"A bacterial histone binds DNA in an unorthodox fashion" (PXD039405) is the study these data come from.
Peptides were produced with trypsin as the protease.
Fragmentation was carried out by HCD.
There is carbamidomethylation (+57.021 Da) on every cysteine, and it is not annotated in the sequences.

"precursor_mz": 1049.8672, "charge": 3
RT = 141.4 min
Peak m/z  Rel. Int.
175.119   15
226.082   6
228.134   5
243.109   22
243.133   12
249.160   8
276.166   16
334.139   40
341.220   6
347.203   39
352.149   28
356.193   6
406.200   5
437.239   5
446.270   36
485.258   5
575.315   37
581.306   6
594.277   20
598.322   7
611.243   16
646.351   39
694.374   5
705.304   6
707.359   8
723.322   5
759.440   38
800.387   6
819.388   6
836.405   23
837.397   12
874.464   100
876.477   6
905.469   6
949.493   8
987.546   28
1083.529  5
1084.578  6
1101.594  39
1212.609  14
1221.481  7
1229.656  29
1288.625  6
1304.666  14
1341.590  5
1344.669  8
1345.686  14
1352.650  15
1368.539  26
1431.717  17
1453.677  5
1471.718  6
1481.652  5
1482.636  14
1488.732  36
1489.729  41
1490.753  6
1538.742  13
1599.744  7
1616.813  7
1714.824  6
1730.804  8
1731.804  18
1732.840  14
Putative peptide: STYIELEIQNLLNQGSDQNIDLAEVATR, near certain
Calculated monoisotopic mass: 3146.5732 Da; Cleavages seen: 22 of 27; Source protein: Uncharacterized protein (Bd2492, Q6MKB3); Location: 2-29
Peak assignments:
175.119	y1+
228.134	int(NL)
243.109	int(QN)
243.133	int(IE)
276.166	y2+
334.139	b3-H2O+
341.220	int(NLL)
347.203	y3+
352.149	b3+
356.193	int(IQN)
406.200	int(YIE)
446.270	y4+
485.258	int(IELE)
575.315	y5+
594.277	b5+
646.351	y6+
707.359	b6+
759.440	y7+
800.387	y15-NH3++
836.405	b7+
874.464	y8+
949.493	b8+
987.546	y9+
1084.578	y10-NH3+
1101.594	y10+
1212.609	y11-NH3+
1229.656	y11+
1304.666	b11+
1344.669	y12+
1431.717	y13+
1471.718	y14-NH3+
1488.732	y14+
1489.729	y14+ isotope
1599.744	y15-NH3+
1616.813	y15+
1730.804	y16+